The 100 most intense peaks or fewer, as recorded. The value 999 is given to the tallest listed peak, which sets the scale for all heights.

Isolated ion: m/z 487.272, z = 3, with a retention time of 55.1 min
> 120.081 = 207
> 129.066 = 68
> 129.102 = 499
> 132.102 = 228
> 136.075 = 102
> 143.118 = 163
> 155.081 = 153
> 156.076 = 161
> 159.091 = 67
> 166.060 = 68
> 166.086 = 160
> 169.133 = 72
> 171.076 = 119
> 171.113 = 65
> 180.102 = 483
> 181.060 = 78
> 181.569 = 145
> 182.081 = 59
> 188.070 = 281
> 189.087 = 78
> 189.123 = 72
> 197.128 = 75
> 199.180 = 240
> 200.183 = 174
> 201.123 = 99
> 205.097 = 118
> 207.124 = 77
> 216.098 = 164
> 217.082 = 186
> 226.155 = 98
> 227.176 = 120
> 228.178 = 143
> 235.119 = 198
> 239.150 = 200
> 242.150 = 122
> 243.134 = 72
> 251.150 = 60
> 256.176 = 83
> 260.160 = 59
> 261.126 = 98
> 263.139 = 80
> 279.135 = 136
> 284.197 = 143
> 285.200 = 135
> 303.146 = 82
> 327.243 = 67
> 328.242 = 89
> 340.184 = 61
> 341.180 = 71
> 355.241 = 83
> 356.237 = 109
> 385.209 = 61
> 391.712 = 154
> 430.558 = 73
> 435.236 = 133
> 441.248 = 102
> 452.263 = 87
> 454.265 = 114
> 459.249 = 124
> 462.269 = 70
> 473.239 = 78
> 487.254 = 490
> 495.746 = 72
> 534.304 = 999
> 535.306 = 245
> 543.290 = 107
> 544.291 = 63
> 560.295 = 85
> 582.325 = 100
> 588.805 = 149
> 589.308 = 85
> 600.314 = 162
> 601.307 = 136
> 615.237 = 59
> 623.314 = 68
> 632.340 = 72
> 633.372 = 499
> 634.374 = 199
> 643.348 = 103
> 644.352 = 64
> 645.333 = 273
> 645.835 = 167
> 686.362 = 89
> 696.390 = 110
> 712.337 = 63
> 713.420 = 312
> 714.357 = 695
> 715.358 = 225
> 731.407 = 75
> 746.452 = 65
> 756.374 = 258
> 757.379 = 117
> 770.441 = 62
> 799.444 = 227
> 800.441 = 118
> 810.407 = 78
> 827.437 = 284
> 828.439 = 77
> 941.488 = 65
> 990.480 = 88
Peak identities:
| m/z | ion |
|---|---|
| 182.08 | y1 +Y |
| 279.14 | y2 +P |
| 435.24 | y3 +R |
| 534.30 | y4 +V |
| 633.37 | y5 +V |
| 746.45 | y6 +L |
| 543.29 | b5 |
| 600.31 | b6 +G |
| 714.36 | b7 +N |
| 827.44 | b8 +L |
| 263.14 | b5-18^2+ |
| 810.41 | b8-17 |
| 686.36 | a7 |
| 799.44 | a8 |
| 136.08 | imm(Y) |
| 535.31 | y4 isotope |
| 544.29 | b5 isotope |
| 634.37 | y5 isotope |
| 715.36 | b7 isotope |
| 800.44 | a8 isotope |
| 828.44 | b8 isotope |
Proposed peptide: SARIDGNLVVRPY, probability 0.99
Chemical formula: C64H106N20O19 | Explained intensity: 31% | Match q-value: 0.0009 | Protein match: NADH-cytochrome b5 reductase 3 (CYB5R3, P00387) | Residues: 82-94 | Species: Homo sapiens

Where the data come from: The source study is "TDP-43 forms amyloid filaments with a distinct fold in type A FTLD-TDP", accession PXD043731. Sample source (organism): Homo sapiens. Digested with chymotrypsin. The instrument in this experiment was Orbitrap Eclipse; ions were fragmented by HCD.